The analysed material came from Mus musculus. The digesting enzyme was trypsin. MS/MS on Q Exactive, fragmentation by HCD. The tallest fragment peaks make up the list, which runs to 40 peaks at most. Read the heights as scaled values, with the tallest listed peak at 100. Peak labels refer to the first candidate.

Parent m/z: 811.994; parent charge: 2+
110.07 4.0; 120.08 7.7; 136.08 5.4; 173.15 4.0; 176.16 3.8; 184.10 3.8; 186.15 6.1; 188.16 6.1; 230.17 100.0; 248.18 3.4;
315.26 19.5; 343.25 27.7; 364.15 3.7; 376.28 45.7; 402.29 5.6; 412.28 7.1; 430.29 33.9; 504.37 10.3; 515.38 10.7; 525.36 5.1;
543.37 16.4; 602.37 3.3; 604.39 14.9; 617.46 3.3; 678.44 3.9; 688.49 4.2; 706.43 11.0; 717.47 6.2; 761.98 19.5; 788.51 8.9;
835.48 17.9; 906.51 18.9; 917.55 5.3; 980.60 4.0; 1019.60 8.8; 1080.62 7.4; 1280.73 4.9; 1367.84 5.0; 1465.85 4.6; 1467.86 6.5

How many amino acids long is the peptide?
The peptide is 9 residues long.

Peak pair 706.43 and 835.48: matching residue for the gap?
A difference of 129.05 is observed; it matches glutamate (E), residue mass 129.04.

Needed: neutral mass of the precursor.
Evaluating 2 × (m/z − 1.00728) gives 1621.973 Da.

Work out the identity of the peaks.
| m/z | ion |
|---|---|
| 376.28 | y1+ |
| 604.39 | y2+ |
| 717.47 | y3+ |
| 788.51 | y4+ |
| 917.55 | y5+ |
| 1080.62 | y6+ |
| 1280.73 | y8+ |
| 343.25 | b1+ |
| 430.29 | b2+ |
| 543.37 | b3+ |
| 706.43 | b4+ |
| 835.48 | b5+ |
| 906.51 | b6+ |
| 1019.60 | b7+ |
| 412.28 | b2-H2O+ |
| 525.36 | b3-H2O+ |
| 315.26 | a1+ |
| 402.29 | a2+ |
| 515.38 | a3+ |
| 678.44 | a4+ |
| 364.15 | internal-YEA |
| 136.08 | immonium Y |
| 230.17 | cleaved tag |

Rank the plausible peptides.
(tmt)-LSIYEALK(succ)K(tmt) (prob. 0.90)

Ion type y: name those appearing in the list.
y1, y2, y3, y4, y5, y6 and y8.

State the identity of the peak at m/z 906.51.
m/z 906.51 is identified as b6+, representing the first 6 residues (LSIYEA), charge 1+.

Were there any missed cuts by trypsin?
The peptide contains none.